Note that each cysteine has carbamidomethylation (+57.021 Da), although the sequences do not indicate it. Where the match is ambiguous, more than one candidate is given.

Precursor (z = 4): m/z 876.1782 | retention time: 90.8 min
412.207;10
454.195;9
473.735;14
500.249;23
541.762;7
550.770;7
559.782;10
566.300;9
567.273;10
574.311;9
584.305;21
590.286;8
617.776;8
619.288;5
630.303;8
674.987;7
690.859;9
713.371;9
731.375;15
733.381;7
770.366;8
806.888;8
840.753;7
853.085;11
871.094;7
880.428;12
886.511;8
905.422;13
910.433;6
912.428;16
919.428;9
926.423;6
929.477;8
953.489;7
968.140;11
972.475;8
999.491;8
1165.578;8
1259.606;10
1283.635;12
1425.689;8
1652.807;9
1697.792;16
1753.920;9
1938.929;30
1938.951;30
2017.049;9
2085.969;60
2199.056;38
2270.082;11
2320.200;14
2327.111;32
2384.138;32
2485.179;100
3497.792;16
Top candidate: QQVDLFNTATGGAIM(ox)LQSAAHQGDFSDVAFFAK - probable, 90%
Mods: oxidation on M15
Calculated monoisotopic mass: 3500.6671 Da
Error: +4.7 ppm
Intensity explained: 49%
Bonds covered: 11 of 32
Precursor neutral mass: 3500.684 Da
Explained peaks:
454.195 → b4-NH3
567.273 → b5-NH3
584.305 → b5
731.375 → b6
770.366 → y14²⁺
999.491 → b9-H2O
1697.792 → y16
1938.929 → y18
2085.969 → y19
2199.056 → y20
2270.082 → y21
2327.111 → y22
2384.138 → y23
2485.179 → y24

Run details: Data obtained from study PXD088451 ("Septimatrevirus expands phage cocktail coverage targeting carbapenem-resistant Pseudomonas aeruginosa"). Proteins extracted in SDT buffer at 95°C, FASP digestion with trypsin, peptides extracted with formic acid/acetonitrile into PEG-preloaded vials; nanoLC (RSLC, 2-column, 108 min) DDA on timsTOF HT. The sample was digested using trypsin. Data acquired on timsTOF HT.